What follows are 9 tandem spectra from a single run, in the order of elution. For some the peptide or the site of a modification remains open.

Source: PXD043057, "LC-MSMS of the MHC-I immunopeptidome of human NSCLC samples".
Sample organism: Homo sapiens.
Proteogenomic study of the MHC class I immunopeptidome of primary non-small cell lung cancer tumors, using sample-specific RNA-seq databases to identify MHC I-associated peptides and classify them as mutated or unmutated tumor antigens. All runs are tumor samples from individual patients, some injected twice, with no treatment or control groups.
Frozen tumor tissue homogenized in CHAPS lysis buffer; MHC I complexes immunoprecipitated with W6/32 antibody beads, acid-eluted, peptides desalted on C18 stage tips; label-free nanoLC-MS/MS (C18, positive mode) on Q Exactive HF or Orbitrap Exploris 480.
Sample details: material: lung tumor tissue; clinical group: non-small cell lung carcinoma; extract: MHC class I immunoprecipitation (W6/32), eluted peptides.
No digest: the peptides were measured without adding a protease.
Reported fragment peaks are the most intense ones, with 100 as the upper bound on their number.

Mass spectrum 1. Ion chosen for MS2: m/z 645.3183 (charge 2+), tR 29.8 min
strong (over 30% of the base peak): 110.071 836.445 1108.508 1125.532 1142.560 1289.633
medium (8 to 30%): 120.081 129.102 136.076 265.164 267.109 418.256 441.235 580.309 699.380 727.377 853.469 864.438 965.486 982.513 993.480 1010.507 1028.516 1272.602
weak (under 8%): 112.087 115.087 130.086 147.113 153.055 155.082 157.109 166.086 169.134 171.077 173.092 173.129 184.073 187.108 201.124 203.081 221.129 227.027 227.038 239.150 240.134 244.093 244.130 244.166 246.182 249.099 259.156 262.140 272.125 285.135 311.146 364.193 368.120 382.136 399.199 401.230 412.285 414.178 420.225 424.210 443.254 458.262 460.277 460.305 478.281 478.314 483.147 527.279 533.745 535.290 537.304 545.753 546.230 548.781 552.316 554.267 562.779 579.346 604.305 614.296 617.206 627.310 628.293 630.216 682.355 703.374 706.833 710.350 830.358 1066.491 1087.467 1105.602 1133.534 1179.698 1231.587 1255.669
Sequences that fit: no confident match

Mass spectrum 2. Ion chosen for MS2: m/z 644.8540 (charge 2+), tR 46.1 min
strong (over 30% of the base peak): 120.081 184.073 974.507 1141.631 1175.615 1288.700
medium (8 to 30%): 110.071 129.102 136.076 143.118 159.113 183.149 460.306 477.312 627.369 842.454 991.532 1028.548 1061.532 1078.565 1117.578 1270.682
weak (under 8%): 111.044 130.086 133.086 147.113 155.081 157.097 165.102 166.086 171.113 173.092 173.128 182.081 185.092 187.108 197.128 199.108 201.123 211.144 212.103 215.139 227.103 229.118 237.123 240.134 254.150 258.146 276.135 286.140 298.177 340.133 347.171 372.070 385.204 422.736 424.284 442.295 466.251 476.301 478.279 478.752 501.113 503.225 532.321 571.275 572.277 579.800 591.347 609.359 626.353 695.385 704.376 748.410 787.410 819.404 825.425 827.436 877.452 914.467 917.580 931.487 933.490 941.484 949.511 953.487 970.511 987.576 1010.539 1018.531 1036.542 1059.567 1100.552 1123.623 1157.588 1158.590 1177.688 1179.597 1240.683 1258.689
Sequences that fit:
1. LPSPESSRRLF 0.90
Molecular formula: C57H93N17O17; Theoretical neutral mass: 1287.6935 Da
Peaks accounted for: {"166.086": "y1", "991.532": "y8", "1078.565": "y9", "1175.615": "y10", "211.144": "b2", "298.177": "b3", "1010.539": "b9", "1123.623": "b10", "748.410": "y6-NH3", "877.452": "y7-NH3", "974.507": "y8-NH3", "1061.532": "y9-NH3", "1158.590": "y10-NH3", "579.800": "y10-NH3(2+)", "183.149": "a2", "1288.700": "p", "120.081": "imm(F)"}

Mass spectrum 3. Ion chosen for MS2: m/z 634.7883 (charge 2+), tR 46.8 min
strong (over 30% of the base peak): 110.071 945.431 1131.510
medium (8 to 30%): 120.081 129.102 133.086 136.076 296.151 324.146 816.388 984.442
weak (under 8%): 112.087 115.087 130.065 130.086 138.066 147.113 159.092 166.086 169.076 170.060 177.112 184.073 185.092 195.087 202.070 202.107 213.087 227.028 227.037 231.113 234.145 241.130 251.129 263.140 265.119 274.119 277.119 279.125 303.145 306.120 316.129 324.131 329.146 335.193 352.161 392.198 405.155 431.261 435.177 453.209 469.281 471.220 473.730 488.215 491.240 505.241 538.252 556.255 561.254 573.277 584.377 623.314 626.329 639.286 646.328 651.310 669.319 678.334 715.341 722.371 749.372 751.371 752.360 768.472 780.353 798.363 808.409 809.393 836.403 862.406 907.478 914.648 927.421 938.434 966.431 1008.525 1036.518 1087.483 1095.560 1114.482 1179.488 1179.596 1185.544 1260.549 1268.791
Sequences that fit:
1. HWETRTYEF 0.95
Molecular formula: C59H77N15O17; Theoretical neutral mass: 1267.5622 Da
Peaks accounted for: {"166.086": "y1", "715.341": "y5", "816.388": "y6", "945.431": "y7", "1131.510": "y8", "324.146": "b2", "277.119": "y2-H2O", "927.421": "y7-H2O", "1114.482": "y8-NH3", "435.177": "b3-H2O", "296.151": "a2", "265.119": "internal TY", "316.129": "internal WE", "573.277": "internal WETR", "110.071": "imm(H)", "112.087": "imm(R-NH3)", "120.081": "imm(F)", "136.076": "imm(Y)", "159.092": "imm(W)"}
Likely co-fragmented peptide: RTFSWASVTSK, 2+, precursor 635.33. Ions: y1 147.113, y2 234.145, y3 335.193, b5 678.334, b6 749.372, b7 836.403, b9 1036.518

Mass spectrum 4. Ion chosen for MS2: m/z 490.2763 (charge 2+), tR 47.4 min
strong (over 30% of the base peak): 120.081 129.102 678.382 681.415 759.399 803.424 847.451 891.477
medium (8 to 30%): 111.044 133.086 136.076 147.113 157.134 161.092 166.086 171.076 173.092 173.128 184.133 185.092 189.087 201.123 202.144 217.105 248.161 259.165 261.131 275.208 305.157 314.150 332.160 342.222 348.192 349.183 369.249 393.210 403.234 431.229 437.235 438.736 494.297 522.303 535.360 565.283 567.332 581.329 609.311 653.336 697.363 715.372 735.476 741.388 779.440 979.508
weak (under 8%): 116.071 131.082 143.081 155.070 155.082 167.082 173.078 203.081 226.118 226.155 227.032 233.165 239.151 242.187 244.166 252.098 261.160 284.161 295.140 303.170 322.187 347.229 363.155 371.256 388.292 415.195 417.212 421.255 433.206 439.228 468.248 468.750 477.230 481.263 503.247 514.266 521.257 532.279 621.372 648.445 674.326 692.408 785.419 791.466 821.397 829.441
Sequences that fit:
1. TSLPSFVTK 0.98
Molecular formula: C45H74N10O14; Theoretical neutral mass: 978.5386 Da
Peaks accounted for: {"147.113": "y1", "248.161": "y2", "347.229": "y3", "494.297": "y4", "581.329": "y5", "678.382": "y6", "791.466": "y7", "189.087": "b2", "129.102": "y1-H2O", "171.076": "b2-H2O", "284.161": "b3-H2O", "468.248": "b5-H2O", "161.092": "a2", "120.081": "imm(F)"}

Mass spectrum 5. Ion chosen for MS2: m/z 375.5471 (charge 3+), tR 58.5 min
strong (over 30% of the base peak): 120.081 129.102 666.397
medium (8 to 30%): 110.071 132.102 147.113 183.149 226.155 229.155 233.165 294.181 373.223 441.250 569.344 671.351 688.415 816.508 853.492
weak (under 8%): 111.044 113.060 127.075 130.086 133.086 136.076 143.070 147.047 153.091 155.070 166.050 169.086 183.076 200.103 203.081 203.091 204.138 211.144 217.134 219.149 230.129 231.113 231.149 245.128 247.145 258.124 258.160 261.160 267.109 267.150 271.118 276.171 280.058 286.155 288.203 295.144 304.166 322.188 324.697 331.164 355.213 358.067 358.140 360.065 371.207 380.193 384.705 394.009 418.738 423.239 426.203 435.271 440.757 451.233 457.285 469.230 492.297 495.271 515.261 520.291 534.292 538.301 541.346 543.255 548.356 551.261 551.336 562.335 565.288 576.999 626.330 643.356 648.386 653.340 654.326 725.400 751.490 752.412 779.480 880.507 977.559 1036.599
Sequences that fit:
1. FPKGM[Oxidation]LLRF 0.99
Molecular formula: C54H85N13O11S; Theoretical neutral mass: 1123.6212 Da
Peaks accounted for: {"322.188": "y2", "435.271": "y3", "548.356": "y4", "752.412": "y6", "880.507": "y7", "440.757": "y7(2+)", "977.559": "y8", "245.128": "b2", "373.223": "b3", "688.415": "y6-CH4SO", "816.508": "y7-CH4SO", "355.213": "b3-H2O", "217.134": "a2", "120.081": "imm(F)"}

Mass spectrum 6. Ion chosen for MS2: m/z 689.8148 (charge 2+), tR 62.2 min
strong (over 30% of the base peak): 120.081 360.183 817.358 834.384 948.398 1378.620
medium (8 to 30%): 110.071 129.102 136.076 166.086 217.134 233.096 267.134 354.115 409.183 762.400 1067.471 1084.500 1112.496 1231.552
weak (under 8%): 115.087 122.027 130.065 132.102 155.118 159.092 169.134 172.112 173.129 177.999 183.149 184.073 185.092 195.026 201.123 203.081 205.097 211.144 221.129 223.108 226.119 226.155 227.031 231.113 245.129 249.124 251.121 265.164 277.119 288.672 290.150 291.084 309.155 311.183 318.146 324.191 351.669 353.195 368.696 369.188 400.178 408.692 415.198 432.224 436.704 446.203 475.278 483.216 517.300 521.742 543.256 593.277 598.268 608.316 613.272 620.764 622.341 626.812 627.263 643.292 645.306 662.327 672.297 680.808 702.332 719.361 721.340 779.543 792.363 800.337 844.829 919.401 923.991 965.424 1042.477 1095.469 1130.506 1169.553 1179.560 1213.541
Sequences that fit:
1. GFRRSDDMFTF 0.99
Molecular formula: C61H87N17O18S; Theoretical neutral mass: 1377.6136 Da
Peaks accounted for: {"166.086": "y1", "267.134": "y2", "205.097": "b2", "517.300": "b4", "719.361": "b6", "360.183": "b6(2+)", "834.384": "b7", "965.424": "b8", "483.216": "b8(2+)", "1112.496": "b9", "1213.541": "b10", "249.124": "y2-H2O", "702.332": "b6-NH3", "351.669": "b6-NH3(2+)", "817.358": "b7-NH3", "408.692": "b7-H2O(2+)", "409.183": "b7-NH3(2+)", "948.398": "b8-NH3", "1095.469": "b9-NH3", "598.268": "b10-H2O(2+)", "1084.500": "a9", "680.808": "p-H2O(2+)", "1378.620": "p", "120.081": "imm(F)"}

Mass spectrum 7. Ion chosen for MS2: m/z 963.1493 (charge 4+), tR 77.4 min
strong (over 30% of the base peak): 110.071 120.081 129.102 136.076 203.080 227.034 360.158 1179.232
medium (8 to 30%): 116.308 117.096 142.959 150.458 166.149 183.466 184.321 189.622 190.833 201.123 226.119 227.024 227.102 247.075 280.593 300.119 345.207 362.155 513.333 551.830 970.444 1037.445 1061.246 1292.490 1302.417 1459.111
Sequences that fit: no peptide assigned

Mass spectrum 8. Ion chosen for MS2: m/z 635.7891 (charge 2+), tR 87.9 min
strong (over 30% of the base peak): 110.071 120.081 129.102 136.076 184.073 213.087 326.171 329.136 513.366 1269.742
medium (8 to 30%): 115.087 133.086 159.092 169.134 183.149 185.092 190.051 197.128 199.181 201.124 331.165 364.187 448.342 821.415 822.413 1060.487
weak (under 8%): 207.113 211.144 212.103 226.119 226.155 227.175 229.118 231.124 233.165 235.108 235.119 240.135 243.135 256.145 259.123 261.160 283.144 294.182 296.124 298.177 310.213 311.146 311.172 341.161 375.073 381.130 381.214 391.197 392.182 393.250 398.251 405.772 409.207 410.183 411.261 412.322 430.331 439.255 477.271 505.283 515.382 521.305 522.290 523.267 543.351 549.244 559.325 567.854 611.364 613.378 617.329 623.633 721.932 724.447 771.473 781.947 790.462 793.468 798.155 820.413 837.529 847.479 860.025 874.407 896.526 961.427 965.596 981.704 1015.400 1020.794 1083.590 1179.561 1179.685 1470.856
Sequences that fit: not identified

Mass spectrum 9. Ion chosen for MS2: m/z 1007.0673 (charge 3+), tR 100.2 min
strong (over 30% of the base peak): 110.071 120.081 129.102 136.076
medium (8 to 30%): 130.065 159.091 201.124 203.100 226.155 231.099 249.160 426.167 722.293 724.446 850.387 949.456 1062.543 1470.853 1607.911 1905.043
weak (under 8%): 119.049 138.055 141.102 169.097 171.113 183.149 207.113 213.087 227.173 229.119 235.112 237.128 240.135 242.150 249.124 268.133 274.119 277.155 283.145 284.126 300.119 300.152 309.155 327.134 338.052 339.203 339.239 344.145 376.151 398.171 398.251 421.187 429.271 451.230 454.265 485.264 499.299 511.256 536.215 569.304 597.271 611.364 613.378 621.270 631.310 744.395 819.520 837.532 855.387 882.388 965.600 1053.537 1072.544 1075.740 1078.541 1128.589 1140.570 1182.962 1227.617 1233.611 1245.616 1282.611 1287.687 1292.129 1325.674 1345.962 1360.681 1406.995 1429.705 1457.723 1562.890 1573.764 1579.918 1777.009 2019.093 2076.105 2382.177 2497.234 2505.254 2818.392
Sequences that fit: unidentified